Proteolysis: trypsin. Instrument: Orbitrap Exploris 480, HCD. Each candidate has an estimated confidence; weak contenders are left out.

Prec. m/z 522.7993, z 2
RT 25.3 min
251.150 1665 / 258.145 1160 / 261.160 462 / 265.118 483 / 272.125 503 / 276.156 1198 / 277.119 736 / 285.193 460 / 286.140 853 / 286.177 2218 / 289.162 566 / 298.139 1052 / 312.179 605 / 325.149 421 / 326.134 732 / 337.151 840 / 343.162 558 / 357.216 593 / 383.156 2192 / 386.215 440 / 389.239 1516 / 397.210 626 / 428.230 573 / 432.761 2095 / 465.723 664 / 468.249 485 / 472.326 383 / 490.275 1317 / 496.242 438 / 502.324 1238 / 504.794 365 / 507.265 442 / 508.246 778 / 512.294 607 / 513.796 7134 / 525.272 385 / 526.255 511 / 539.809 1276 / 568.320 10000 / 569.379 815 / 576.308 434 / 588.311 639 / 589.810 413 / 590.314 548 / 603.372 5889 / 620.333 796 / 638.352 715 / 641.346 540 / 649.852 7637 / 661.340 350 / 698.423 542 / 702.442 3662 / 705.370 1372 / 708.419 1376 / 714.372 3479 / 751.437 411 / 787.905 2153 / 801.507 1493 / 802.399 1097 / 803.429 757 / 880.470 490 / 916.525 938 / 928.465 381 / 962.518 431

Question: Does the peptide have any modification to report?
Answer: No, there is none to report.

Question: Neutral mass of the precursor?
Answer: Neutral mass = 2 × (m/z − 1.00728) = 1043.584 Da.

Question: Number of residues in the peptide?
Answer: It has 9 residues.

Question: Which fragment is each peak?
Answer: 276.156 -> y2, 389.239 -> y3, 502.324 -> y4, 603.372 -> y5, 702.442 -> y6, 801.507 -> y7, 343.162 -> b3, 258.145 -> y2-H2O, 325.149 -> b3-H2O, 326.134 -> b3-NH3, 525.272 -> b5-H2O, 526.255 -> b5-NH3, 638.352 -> b6-H2O, 751.437 -> b7-H2O, 880.470 -> b8-H2O, 513.796 -> parent-H2O^2+

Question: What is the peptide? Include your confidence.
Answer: QDVVTLLEK [almost certain, 99%]

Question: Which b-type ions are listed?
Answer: b3.